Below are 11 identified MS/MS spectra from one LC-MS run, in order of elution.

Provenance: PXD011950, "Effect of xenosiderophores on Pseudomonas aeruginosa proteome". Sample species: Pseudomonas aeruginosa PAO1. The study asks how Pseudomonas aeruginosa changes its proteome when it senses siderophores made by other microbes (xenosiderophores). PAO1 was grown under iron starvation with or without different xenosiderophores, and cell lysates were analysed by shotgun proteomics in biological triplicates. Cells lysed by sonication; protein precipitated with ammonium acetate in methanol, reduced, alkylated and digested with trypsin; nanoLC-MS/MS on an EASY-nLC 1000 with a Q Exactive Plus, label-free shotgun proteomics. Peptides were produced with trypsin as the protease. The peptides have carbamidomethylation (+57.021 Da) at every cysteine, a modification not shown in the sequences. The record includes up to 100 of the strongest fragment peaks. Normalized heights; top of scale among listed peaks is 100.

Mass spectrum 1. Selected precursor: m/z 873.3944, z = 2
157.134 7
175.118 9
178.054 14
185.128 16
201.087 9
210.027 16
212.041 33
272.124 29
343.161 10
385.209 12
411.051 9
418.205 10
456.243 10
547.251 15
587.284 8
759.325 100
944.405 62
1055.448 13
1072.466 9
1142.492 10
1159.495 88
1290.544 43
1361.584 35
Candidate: LAAEAMSQGQPDEGGER 99%
PTMs: none
Matched intensity: 85%
Protein: Probable short-chain dehydrogenase (PA2554, Q9I0T0)
Residues: 124-140
Peak assignments: a2 = 157.13 | y1 = 175.12 | b2 = 185.13 | AE internal = 201.09 | AAE internal = 272.12 | AAEA internal = 343.16 | b4 = 385.21 | y4 = 418.21 | b5 = 456.24 | y5 = 547.25 | b6 = 587.28 | y7 = 759.33 | y9 = 944.41 | y10-NH3 = 1055.45 | y10 = 1072.47 | y11 = 1159.50 | y12 = 1290.54 | y13 = 1361.58

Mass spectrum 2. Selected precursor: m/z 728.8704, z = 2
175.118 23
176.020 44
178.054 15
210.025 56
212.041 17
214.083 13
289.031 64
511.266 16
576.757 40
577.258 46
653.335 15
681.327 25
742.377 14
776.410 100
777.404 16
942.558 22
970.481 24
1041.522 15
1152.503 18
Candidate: GSSLAAGHPFAATGGR 90%
PTMs: none
Matched intensity: 37%
Protein: Probable acyl-CoA thiolase (PA4785, Q9HV23)
Residues: 375-390
Peak assignments: y1 = 175.12 | b3-H2O = 214.08 | a8 = 653.34 | b8 = 681.33 | y8 = 776.41 | y10 = 970.48 | y11 = 1041.52

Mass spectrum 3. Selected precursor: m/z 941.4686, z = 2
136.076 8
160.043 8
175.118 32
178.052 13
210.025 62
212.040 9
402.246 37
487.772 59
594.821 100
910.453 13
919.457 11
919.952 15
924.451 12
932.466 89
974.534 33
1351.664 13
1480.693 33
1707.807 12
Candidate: IGSYGTDVDRSTVEINR 90%
PTMs: none
Matched intensity: 75%
Protein: Glycine zipper domain-containing protein (PA0070, Q9I762)
Residues: 126-142
Peak assignments: immonium Y = 136.08 | y1 = 175.12 | y3 = 402.25 | y8 2+ = 487.77 | y10 2+ = 594.82 | precursor-H2O 2+ = 932.47 | y8 = 974.53 | b13 = 1351.66 | b14 = 1480.69 | b16 = 1707.81

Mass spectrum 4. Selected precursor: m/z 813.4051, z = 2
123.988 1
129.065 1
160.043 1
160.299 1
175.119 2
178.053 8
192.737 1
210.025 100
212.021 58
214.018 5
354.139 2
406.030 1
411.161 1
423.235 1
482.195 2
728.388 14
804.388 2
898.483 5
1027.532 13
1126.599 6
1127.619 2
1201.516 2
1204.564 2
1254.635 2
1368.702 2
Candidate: GAEGGGAVEGLPAHTFR 99%
PTMs: none
Matched intensity: 23%
Protein: Uricase PuuD (PA2366, Q9I1B3)
Residues: 302-318
Peak assignments: b2 = 129.07 | y1 = 175.12 | b5-H2O = 354.14 | b6-H2O = 411.16 | y3 = 423.24 | b7-H2O = 482.20 | y6 = 728.39 | precursor-H2O 2+ = 804.39 | y8 = 898.48 | y9 = 1027.53 | y10 = 1126.60 | y12 = 1254.64 | y14 = 1368.70

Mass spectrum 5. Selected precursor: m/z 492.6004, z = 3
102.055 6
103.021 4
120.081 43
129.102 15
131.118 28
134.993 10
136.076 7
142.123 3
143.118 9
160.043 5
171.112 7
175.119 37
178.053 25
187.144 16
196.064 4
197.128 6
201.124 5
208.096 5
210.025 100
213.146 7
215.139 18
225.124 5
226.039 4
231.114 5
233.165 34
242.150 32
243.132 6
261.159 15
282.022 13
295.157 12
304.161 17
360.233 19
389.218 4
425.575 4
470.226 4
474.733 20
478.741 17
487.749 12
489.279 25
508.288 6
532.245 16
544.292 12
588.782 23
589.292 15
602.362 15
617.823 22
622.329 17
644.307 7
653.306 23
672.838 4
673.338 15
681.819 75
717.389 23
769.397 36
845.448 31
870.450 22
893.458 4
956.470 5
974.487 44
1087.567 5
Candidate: LQFLEQDIEGKR 99%
PTMs: none
Matched intensity: 36%
Protein: Chain-length determining protein (PA0938, Q9I520)
Residues: 189-200
Peak assignments: immonium E = 102.06 | immonium F = 120.08 | y1 = 175.12 | b2-NH3 = 225.12 | b2 = 242.15 | y3 = 360.23 | b3 = 389.22 | y8-H2O 2+ = 478.74 | y8 2+ = 487.75 | y4 = 489.28 | y9 2+ = 544.29 | y5 = 602.36 | y10 2+ = 617.82 | y11-NH3 2+ = 673.34 | y6 = 717.39 | y7 = 845.45 | y8-H2O = 956.47 | y8 = 974.49 | y9 = 1087.57
Probable second peptide in the scan: ITFNYLGR (2+, m/z 492.27): b2 = 215.14 | y4 = 508.29 | y5 = 622.33 | y6 = 769.40 | y7 = 870.45

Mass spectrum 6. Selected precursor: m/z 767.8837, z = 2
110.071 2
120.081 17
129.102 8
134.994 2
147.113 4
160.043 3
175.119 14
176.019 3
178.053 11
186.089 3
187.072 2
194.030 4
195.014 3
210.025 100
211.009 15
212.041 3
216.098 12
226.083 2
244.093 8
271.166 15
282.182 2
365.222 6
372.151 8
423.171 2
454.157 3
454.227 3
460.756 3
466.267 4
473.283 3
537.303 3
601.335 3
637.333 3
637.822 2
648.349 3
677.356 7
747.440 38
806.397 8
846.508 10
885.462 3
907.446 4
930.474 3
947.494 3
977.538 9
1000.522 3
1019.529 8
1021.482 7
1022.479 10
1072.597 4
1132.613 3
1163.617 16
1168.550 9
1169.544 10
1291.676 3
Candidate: NEQGEMVPLATFAK 99%
PTMs: none
Matched intensity: 36%
Protein: Efflux pump membrane transporter (PA2018, G3XCW2)
Residues: 787-800
Peak assignments: immonium F = 120.08 | y1-H2O = 129.10 | y1 = 147.11 | a2 = 216.10 | b2-H2O = 226.08 | b2 = 244.09 | PLA internal = 282.18 | y3 = 365.22 | b3 = 372.15 | y4 = 466.27 | y5 = 537.30 | PLATFA internal = 601.34 | y12-H2O 2+ = 637.33 | y12-NH3 2+ = 637.82 | y7 = 747.44 | y8 = 846.51 | y9 = 977.54 | y11 = 1163.62 | y12 = 1291.68
Probable second peptide in the scan: EAPLHVSNVAIFNTETSKADR (3+, m/z 767.06): y1 = 175.12 | y6 = 677.36 | y7 = 806.40 | y8 = 907.45 | b9 = 947.49

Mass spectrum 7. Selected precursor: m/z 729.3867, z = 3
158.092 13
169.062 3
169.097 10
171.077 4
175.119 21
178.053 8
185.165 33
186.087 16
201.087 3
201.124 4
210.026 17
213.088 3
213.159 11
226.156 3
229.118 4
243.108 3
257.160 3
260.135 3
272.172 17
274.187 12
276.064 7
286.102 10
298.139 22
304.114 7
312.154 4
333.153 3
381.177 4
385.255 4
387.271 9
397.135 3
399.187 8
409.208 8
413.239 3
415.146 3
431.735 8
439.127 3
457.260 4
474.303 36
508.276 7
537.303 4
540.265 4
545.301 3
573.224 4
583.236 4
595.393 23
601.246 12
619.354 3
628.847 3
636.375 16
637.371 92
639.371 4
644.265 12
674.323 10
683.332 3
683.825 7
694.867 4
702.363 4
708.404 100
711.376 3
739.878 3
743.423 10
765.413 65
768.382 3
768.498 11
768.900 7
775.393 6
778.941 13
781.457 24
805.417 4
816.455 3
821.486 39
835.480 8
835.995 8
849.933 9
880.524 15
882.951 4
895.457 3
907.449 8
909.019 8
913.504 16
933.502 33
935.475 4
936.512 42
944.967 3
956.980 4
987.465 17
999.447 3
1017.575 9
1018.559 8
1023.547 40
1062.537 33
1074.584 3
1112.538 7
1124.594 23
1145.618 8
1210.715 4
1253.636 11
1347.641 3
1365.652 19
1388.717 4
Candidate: KPPVDVEPAETSDLAYSLVR 99%
PTMs: none
Matched intensity: 67%
Protein: 2-oxoisovalerate dehydrogenase subunit alpha (bkdA1, Q9I1M2)
Residues: 37-56
Peak assignments: y1-NH3 = 158.09 | PA internal = 169.10 | y1 = 175.12 | LV-CO internal = 185.17 | AE internal = 201.09 | SL internal = 201.12 | LV internal = 213.16 | b2 = 226.16 | VE internal = 229.12 | y2-NH3 = 257.16 | y2 = 274.19 | TSD-H2O internal = 286.10 | EPA internal = 298.14 | TSD internal = 304.11 | PVD internal = 312.15 | y3 = 387.27 | PAET internal = 399.19 | PPVD internal = 409.21 | b8 2+ = 431.74 | y4 = 474.30 | PPVDV internal = 508.28 | b5 = 537.30 | PVDVE internal = 540.27 | PAETSD internal = 601.25 | b6 = 636.38 | y5 = 637.37 | b13-H2O 2+ = 674.32 | b13 2+ = 683.33 | y13-H2O 2+ = 702.36 | y6 = 708.40 | b14 2+ = 739.88 | b7 = 765.41 | b15 2+ = 775.39 | y7 = 821.49 | b9 = 933.50 | y8 = 936.51 | b18 2+ = 956.98 | y9 = 1023.55 | b10 = 1062.54 | y10 = 1124.59 | y11 = 1253.64 | b13-H2O = 1347.64 | b13 = 1365.65

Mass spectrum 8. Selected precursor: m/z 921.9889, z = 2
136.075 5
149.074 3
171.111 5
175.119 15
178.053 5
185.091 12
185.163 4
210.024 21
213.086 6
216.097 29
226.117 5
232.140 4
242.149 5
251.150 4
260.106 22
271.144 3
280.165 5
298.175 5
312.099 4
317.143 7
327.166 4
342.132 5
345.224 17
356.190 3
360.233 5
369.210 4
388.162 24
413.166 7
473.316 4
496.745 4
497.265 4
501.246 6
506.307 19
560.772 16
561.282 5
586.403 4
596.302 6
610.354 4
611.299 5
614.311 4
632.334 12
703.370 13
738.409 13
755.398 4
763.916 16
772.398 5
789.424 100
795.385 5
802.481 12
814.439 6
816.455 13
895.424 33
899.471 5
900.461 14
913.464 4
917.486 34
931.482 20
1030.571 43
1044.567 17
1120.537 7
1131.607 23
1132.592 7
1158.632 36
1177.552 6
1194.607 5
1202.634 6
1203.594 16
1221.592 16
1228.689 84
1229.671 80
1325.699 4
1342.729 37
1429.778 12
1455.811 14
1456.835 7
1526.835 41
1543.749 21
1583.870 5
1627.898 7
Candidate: SQTPSLAQLQPADAFLR 99%
PTMs: none
Matched intensity: 51%
Protein: Glycine dehydrogenase (decarboxylating) 2 (gcvP2, Q9HTX7)
Residues: 2-18
Peak assignments: y1 = 175.12 | PS internal = 185.09 | b2 = 216.10 | QP internal = 226.12 | QL internal = 242.15 | PSL-H2O internal = 280.17 | PSL internal = 298.18 | b3 = 317.14 | QTP internal = 327.17 | PSLA internal = 369.21 | y4 = 506.31 | b6-H2O = 596.30 | PSLAQL internal = 610.35 | b6 = 614.31 | y14-NH3 2+ = 755.40 | y14 2+ = 763.92 | y7-NH3 = 772.40 | y7 = 789.42 | b8-H2O = 795.39 | y15 2+ = 814.44 | y8-H2O = 899.47 | y8-NH3 = 900.46 | precursor-NH3 2+ = 913.46 | y8 = 917.49 | y9 = 1030.57 | y10 = 1158.63 | y11 = 1229.67 | y12-NH3 = 1325.70 | y12 = 1342.73 | y13 = 1429.78 | y14 = 1526.84 | y15 = 1627.90

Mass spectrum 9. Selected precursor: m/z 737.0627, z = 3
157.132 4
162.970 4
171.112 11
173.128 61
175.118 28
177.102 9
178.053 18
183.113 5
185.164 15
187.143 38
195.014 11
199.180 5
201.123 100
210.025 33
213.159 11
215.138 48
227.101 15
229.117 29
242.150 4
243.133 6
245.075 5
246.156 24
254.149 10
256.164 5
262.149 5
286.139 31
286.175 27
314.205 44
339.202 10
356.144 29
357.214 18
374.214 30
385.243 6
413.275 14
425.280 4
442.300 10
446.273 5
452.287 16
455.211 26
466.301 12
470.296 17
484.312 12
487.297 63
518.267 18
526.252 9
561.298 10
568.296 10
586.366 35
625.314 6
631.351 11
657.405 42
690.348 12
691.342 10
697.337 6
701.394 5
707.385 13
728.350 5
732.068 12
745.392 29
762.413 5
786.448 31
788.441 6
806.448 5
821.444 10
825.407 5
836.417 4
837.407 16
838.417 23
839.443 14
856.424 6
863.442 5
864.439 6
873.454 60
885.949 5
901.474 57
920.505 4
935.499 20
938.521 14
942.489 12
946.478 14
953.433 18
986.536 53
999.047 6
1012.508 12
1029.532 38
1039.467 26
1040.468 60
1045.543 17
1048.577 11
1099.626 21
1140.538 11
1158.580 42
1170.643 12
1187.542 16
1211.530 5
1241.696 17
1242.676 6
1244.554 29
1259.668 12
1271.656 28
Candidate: TVLVAPEEVLEQDEAVLQAR 99%
PTMs: none
Matched intensity: 42%
Protein: asparagine synthase (glutamine-hydrolyzing) (PA2084, Q9I231)
Residues: 328-347
Peak assignments: a2 = 173.13 | y1 = 175.12 | b2-H2O = 183.11 | b2 = 201.12 | y2 = 246.16 | b3 = 314.21 | PEE internal = 356.14 | y3 = 374.21 | b4 = 413.28 | PEEV internal = 455.21 | b5-H2O = 466.30 | b5 = 484.31 | y4 = 487.30 | PEEVL internal = 568.30 | y5 = 586.37 | y6 = 657.41 | PEEVLE internal = 697.34 | y7 = 786.45 | b8-H2O = 821.44 | b8 = 839.44 | y15 2+ = 863.44 | y8 = 901.47 | b9-H2O = 920.51 | b9 = 938.52 | y9-NH3 = 1012.51 | y9 = 1029.53 | y10 = 1158.58 | y11 = 1271.66

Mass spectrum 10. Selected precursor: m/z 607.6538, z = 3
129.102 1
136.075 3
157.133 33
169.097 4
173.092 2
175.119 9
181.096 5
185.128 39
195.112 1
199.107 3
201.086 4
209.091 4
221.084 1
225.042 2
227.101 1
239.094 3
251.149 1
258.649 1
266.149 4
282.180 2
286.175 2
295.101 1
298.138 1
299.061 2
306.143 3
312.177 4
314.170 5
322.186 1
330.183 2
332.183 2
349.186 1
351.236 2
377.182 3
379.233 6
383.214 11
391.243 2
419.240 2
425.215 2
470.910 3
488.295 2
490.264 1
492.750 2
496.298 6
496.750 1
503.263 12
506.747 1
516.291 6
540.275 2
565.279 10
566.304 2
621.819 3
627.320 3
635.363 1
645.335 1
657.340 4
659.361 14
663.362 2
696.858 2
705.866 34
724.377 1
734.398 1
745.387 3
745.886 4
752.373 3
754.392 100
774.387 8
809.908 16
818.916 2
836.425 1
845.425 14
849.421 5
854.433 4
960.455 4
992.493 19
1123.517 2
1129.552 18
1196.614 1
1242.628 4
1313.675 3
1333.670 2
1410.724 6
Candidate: LAEPPALHFADYLAHR 99%
PTMs: none
Matched intensity: 87%
Protein: Pyochelin synthetase PchE (pchE, G3XCV2)
Residues: 261-276
Peak assignments: immonium Y = 136.08 | a2 = 157.13 | PA internal = 169.10 | AE-CO internal = 173.09 | y1 = 175.12 | b2 = 185.13 | PP internal = 195.11 | EP-CO internal = 199.11 | AE internal = 201.09 | EP-H2O internal = 209.09 | EP internal = 227.10 | LH internal = 251.15 | PPA internal = 266.15 | PAL internal = 282.18 | a3 = 286.18 | AEP internal = 298.14 | y2 = 312.18 | b3 = 314.17 | ALH internal = 322.19 | y5 2+ = 330.18 | PPAL internal = 379.23 | y3 = 383.21 | PALH internal = 419.24 | b5-H2O = 490.26 | y4 = 496.30 | y8 2+ = 496.75 | y13 3+ = 503.26 | PPALH internal = 516.29 | y9 2+ = 565.28 | PALHF internal = 566.30 | y10 2+ = 621.82 | y11 2+ = 657.34 | y5 = 659.36 | PPALHF internal = 663.36 | y12-H2O 2+ = 696.86 | y12 2+ = 705.87 | y13-H2O 2+ = 745.39 | y13-NH3 2+ = 745.89 | y13 2+ = 754.39 | y6 = 774.39 | y14-H2O 2+ = 809.91 | y14 2+ = 818.92 | y7 = 845.43 | y15 2+ = 854.43 | y8 = 992.49 | y9 = 1129.55 | y10 = 1242.63 | y11 = 1313.68 | y12 = 1410.72

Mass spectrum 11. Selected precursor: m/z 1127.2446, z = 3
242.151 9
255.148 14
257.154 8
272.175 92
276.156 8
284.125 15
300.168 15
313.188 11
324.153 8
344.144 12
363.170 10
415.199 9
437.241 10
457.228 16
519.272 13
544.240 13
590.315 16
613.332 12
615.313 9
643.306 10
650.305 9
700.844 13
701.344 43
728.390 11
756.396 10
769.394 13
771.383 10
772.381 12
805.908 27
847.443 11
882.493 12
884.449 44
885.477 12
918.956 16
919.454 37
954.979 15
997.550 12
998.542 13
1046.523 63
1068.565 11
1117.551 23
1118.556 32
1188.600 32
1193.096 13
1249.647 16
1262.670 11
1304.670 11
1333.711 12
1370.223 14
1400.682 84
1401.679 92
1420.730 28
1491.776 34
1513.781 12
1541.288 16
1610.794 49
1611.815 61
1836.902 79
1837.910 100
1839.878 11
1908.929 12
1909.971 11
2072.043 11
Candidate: WIDEVLQIALQYAPEPLPDAAPEMVAKDEK 99%
PTMs: none
Matched intensity: 63%
Peak assignments: LQ internal = 242.15 | a2 = 272.18 | y2 = 276.16 | PDA internal = 284.13 | b2 = 300.17 | QIA internal = 313.19 | PEP internal = 324.15 | DEV internal = 344.14 | b3 = 415.20 | PEPL internal = 437.24 | IDEV internal = 457.23 | y4 = 519.27 | b4 = 544.24 | y5 = 590.32 | a5 = 615.31 | b5 = 643.31 | y13 2+ = 700.84 | b6 = 756.40 | y15 2+ = 805.91 | b7 = 884.45 | y17 2+ = 918.96 | b8 = 997.55 | y9 = 1046.52 | b9 = 1068.57 | y10 = 1117.55 | y11 = 1188.60 | y13 = 1400.68 | y13 13C = 1401.68 | y14 = 1513.78 | y15 = 1610.79 | y17 = 1836.90 | y17 13C = 1837.91